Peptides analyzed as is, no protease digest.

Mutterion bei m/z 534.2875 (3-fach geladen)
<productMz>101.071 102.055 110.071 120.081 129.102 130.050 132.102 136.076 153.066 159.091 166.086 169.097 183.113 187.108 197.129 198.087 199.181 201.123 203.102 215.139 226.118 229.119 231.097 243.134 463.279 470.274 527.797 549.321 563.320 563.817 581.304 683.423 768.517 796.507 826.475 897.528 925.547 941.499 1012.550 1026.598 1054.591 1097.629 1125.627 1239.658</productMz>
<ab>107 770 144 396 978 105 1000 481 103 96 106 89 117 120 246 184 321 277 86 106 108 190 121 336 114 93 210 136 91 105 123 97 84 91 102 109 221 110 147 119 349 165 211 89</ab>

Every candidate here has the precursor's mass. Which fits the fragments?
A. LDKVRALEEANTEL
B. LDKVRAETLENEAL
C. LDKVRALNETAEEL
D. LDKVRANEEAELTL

A
The matched b and y ions number 11 for A, 4 for B, 4 for C and 3 for D.

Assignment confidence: very high
Fragment assignments: 102.055 E immonium, 132.102 y1, 201.123 a2, 229.119 b2, 243.134 y2-H2O, 463.279 b8++, 470.274 int. RALE, 527.797 b9++, 563.320 b10++, 563.817 b10++ isotope, 683.423 b6, 796.507 b7, 925.547 b8, 1026.598 a9, 1054.591 b9, 1097.629 a10, 1125.627 b10, 1239.658 b11